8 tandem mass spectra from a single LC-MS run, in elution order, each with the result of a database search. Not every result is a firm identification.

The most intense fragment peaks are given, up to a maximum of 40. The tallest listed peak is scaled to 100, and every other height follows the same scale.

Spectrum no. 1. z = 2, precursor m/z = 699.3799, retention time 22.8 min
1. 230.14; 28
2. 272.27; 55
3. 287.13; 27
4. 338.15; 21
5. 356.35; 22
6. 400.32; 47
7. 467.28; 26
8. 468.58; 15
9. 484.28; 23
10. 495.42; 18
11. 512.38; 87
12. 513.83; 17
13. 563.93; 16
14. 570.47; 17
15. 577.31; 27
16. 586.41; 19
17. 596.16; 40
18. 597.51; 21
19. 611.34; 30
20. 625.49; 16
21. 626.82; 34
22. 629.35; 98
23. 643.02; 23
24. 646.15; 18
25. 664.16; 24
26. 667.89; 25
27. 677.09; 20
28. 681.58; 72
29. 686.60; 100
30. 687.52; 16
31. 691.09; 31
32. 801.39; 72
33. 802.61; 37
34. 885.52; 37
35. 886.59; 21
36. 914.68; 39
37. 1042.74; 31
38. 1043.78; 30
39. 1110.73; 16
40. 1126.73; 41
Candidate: INQQLDTK(cam)QPR
P(correct): 40%
Close rivals: INQQLD(cam)TKQPR 35%
The peaks do not settle the modification site.
Annotated peaks (first sequence): 272.27 -> y(2), 338.15 -> b(3)-H2O, 356.35 -> b(3), 400.32 -> y(3), 467.28 -> b(4)-NH3, 484.28 -> b(4), 563.93 -> b(9)++, 597.51 -> b(5), 643.02 -> y(10)++, 686.60 -> y(5), 687.52 -> y(5) isotope, 801.39 -> y(6), 914.68 -> y(7), 1042.74 -> y(8), 1126.73 -> b(9)

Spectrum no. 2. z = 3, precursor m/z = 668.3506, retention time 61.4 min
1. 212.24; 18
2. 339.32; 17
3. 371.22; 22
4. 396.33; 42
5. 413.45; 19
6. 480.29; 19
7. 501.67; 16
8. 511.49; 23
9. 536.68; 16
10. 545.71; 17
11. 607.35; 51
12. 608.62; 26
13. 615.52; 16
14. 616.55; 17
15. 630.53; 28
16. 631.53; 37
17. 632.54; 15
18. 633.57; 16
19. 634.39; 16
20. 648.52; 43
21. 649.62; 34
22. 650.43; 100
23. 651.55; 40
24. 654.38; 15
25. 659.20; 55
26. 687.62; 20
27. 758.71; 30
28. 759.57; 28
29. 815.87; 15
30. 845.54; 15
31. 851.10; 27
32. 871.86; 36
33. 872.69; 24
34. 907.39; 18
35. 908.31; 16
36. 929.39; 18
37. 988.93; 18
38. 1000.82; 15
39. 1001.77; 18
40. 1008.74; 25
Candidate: ALK(cm)DEEKMELQEIQLK
P(correct): 45%
Close rivals: ALKDEEK(cm)MELQEIQLK 25%
The peaks do not settle the modification site.
Annotated peaks (first sequence): 501.67 -> y(4), 607.35 -> y(14)+++, 615.52 -> b(5), 630.53 -> y(5) or y(10)++, 687.62 -> b(11)++, 758.71 -> y(6), 871.86 -> y(7), 929.39 -> b(15)++, 1000.82 -> y(8)

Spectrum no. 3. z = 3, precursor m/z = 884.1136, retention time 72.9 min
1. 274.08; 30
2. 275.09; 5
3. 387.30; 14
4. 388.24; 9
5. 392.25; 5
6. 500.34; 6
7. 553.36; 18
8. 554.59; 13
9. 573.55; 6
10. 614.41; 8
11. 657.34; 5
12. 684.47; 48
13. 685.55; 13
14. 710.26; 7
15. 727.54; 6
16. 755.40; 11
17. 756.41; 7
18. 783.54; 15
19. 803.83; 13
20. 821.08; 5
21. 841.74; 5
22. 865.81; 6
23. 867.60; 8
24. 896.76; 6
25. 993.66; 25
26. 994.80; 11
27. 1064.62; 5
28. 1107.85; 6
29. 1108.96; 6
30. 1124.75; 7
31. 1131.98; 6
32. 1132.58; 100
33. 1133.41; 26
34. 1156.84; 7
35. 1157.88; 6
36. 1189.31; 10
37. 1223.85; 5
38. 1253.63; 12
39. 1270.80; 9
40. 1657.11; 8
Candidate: C(cam)IIPN(deam)ETKSPGVMDNPLVMHQLR
P(correct): 65%
Close rivals: C(cam)IIPNETKSPGVMDNPLVMHQLR with an M+1 precursor 5%
Annotated peaks (first sequence): 274.08 -> b(2), 387.30 -> b(3), 392.25 -> y(6)++, 553.36 -> y(4), 684.47 -> y(5), 685.55 -> y(5) isotope, 755.40 -> y(13)++, 783.54 -> y(6), 803.83 -> y(14)++, 896.76 -> y(7), 993.66 -> y(8), 994.80 -> y(8) isotope, 1107.85 -> y(9), 1132.58 -> y(20)++, 1189.31 -> y(21)++

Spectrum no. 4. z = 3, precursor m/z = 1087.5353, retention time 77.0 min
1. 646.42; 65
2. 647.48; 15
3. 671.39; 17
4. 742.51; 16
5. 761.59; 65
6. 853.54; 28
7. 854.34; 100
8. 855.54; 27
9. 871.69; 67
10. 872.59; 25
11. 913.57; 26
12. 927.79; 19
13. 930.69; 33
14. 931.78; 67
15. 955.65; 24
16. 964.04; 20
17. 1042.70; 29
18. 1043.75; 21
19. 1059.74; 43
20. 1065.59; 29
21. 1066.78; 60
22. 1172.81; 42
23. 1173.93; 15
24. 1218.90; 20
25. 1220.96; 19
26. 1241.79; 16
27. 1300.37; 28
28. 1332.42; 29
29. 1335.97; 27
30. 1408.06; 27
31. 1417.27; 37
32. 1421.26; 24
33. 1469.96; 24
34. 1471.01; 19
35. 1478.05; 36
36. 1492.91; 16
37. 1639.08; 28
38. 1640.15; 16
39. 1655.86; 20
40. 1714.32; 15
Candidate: QREEQAEPDGTEVADKAAYLQGLN(deam)SADLLK
P(correct): 85%
Close rivals: none in contention
Precursor error: -0.1 ppm
Matched intensity: 55%
Protein: Myosin-2 (Myh2, G3UW82)
Annotated peaks: 646.42 -> y(6), 647.48 -> y(6) isotope, 671.39 -> b(5), 742.51 -> b(6), 761.59 -> y(7), 853.54 -> b(7)-H2O, 871.69 -> b(7), 872.59 -> b(7) isotope, 931.78 -> y(9), 1042.70 -> y(10)-NH3, 1043.75 -> y(10)-NH3 isotope, 1059.74 -> y(10), 1065.59 -> b(9)-H2O, 1172.81 -> y(11), 1173.93 -> y(11) isotope, 1241.79 -> b(11), 1335.97 -> y(12), 1469.96 -> b(13), 1471.01 -> b(13) isotope, 1478.05 -> y(14), 1655.86 -> b(15)

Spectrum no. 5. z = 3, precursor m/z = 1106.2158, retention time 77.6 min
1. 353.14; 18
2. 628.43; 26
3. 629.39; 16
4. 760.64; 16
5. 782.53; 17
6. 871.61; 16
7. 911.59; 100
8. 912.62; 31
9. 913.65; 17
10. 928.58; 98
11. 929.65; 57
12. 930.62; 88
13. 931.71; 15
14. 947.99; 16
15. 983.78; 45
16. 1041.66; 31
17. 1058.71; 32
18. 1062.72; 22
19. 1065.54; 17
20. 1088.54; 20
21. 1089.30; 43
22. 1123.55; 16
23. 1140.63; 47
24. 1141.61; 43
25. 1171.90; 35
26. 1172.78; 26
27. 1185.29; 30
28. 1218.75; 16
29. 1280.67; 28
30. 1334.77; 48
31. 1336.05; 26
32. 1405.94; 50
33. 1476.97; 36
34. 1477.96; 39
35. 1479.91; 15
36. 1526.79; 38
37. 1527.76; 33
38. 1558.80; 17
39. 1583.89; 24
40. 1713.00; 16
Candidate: (cam)-QREEQAEPDGTEVADKAAYLQGLNSADLLK
P(correct): 30%
Close rivals: none in contention
Annotated peaks: 628.43 -> y(6)-H2O, 760.64 -> y(7), 782.53 -> b(6)-NH3, 928.58 -> b(7), 929.65 -> b(7) isotope, 930.62 -> y(9), 931.71 -> y(9) isotope, 1041.66 -> y(10)-NH3, 1058.71 -> y(10), 1089.30 -> y(21)++, 1123.55 -> b(9)-NH3, 1140.63 -> b(9), 1171.90 -> y(11), 1172.78 -> y(11) isotope, 1185.29 -> b(21)-H2O++, 1280.67 -> b(11)-H2O, 1334.77 -> y(12), 1336.05 -> b(24)++, 1405.94 -> y(13), 1476.97 -> y(14), 1477.96 -> y(14) isotope, 1526.79 -> b(13), 1527.76 -> b(13) isotope, 1713.00 -> b(15)

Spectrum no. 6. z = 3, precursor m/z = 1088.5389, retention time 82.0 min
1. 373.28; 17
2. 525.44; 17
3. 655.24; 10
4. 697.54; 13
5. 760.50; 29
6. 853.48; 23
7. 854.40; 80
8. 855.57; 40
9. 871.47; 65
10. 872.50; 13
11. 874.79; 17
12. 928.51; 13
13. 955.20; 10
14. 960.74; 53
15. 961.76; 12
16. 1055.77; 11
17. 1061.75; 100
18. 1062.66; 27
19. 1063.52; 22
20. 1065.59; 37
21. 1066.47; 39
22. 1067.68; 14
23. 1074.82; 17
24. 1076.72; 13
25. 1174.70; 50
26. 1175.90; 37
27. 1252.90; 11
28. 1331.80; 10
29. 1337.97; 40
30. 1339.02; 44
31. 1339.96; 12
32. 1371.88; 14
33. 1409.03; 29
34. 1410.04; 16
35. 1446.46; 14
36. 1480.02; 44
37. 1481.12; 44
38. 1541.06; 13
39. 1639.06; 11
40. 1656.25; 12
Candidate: QREEQ(deam)AEPDGTEVADKAAYLTSLNSADLLK
P(correct): 30%
Close rivals: Q(deam)REEQAEPDGTEVADKAAYLTSLNSADLLK 15%; QR(cit)EEQAEPDGTEVADKAAYLTSLNSADLLK 5%
The peaks do not settle the modification site.
Annotated peaks (first sequence): 373.28 -> y(3), 525.44 -> b(4)-H2O, 697.54 -> b(19)+++, 760.50 -> y(7), 928.51 -> b(17)++, 955.20 -> b(18)-H2O++, 960.74 -> y(9), 961.76 -> y(9) isotope, 1061.75 -> y(10), 1062.66 -> y(10) isotope, 1174.70 -> y(11), 1175.90 -> y(11) isotope, 1252.90 -> b(23)++, 1337.97 -> y(12), 1371.88 -> b(12), 1409.03 -> y(13), 1410.04 -> y(13) isotope, 1446.46 -> b(27)++, 1480.02 -> y(14)

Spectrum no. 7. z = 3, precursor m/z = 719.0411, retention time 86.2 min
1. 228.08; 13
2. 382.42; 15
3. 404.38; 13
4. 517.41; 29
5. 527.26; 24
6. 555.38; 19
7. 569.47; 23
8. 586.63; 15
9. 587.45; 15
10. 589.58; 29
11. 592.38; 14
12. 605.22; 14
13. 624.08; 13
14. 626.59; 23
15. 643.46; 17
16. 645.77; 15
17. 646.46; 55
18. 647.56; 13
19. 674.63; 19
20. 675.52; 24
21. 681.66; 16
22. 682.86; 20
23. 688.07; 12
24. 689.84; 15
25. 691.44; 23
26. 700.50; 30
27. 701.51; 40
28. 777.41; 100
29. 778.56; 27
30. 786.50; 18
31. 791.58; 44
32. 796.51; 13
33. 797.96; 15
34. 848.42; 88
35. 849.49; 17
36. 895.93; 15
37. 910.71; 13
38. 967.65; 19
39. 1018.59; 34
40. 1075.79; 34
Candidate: LNKDDPIGNINLAMEIAE(cam)K
P(correct): 45%
Close rivals: LNKDDPIGNINLAMEIAEK(cam) 15%
The peaks do not settle the modification site.
Annotated peaks (first sequence): 228.08 -> b(2), 404.38 -> y(3), 517.41 -> y(4), 646.46 -> y(5), 647.56 -> y(5) isotope, 689.84 -> b(13)++, 777.41 -> y(6), 778.56 -> y(6) isotope, 796.51 -> b(7), 848.42 -> y(7), 849.49 -> y(7) isotope, 967.65 -> b(9), 1075.79 -> y(9)

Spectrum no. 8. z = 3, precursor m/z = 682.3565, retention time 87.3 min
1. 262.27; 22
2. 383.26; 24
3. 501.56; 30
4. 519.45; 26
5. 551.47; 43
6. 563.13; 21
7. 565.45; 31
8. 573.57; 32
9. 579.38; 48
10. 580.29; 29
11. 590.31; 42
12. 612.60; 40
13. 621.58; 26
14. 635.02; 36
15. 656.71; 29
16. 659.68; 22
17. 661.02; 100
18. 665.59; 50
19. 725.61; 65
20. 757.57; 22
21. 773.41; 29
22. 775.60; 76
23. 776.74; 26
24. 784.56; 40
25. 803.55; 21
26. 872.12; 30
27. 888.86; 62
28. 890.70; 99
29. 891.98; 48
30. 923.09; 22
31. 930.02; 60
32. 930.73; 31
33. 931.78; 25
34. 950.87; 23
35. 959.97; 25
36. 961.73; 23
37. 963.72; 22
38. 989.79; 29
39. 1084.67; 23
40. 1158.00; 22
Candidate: (cam)-AIAELGIYPAVDPLDSTSR
P(correct): 65%
Close rivals: AIAE(cam)LGIYPAVDPLDSTSR 5%
The peaks do not settle the modification site.
Annotated peaks (first sequence): 262.27 -> y(2), 565.45 -> y(5), 579.38 -> y(11)++, 612.60 -> b(6), 661.02 -> y(12)++, 725.61 -> b(7), 757.57 -> y(7)-H2O, 775.60 -> y(7), 776.74 -> y(7) isotope, 888.86 -> b(8), 890.70 -> y(8), 989.79 -> y(9)

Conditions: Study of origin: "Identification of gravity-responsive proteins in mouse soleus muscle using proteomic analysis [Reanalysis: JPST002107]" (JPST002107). Sample organism: Mus musculus. The proteins were cleaved with trypsin. Precursors were fragmented using CID; instrument: LTQ Orbitrap Elite. Fragment masses are of low resolution, good to about 0.5 m/z.